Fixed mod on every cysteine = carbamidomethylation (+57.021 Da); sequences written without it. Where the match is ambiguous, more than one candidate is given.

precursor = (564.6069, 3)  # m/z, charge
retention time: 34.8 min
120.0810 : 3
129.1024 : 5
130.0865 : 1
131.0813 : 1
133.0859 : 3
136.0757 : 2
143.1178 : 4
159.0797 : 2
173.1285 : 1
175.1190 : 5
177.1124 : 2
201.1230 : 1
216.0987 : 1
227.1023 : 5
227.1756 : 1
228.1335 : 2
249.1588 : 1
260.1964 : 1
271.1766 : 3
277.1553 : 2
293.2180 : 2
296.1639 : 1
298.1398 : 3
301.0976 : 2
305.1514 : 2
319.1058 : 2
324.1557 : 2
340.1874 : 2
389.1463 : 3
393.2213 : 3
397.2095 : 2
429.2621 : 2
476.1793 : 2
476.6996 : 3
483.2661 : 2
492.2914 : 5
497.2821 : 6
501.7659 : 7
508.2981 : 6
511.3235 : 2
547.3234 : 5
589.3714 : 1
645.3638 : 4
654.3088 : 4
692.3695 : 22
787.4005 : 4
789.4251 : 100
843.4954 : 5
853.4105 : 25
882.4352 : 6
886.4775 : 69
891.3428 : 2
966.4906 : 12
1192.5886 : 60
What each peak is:
  175.1190 y1
  393.2213 y3
  492.2914 y4
  692.3695 y6
  789.4251 y7
  886.4775 y8
  319.1058 b3
  301.0976 b3-H2O
  131.0813 a2
  227.1023 internal-PE
  298.1398 internal-PEA
  324.1557 internal-PPE
  389.1463 internal-CID
  397.2095 internal-PEAV
  476.1793 internal-SCID
  120.0810 immonium F
Peptide: ASCIDSTAPPEAVFAR (90%)
Modifications: only the fixed ones | Molecular formula: C72H114N20O25S | Precursor error: +0.2 ppm | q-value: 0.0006 | Protein match: rRNA 2'-O-methyltransferase fibrillarin (CHLRE_02g077300v5, A8IA86) | Protein's organism: Chlamydomonas reinhardtii | Precursor neutral mass: 1690.799 Da | Residues whose order the peaks leave open: A1-C3, I4-A8, E11-A12, F14-A15
Probably mixed in: GIAGSLPELCANPHVR (3+), giving y4 508.2981, y7 853.4105, y8 966.4906, y10 1192.5886

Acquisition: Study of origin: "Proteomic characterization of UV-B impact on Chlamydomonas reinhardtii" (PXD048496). Biological source: Chlamydomonas reinhardtii. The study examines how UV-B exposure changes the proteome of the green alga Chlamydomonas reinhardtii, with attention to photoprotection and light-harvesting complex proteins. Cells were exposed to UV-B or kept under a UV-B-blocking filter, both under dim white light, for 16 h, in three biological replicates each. Enzyme: trypsin. The instrument in this experiment was Q Exactive HF.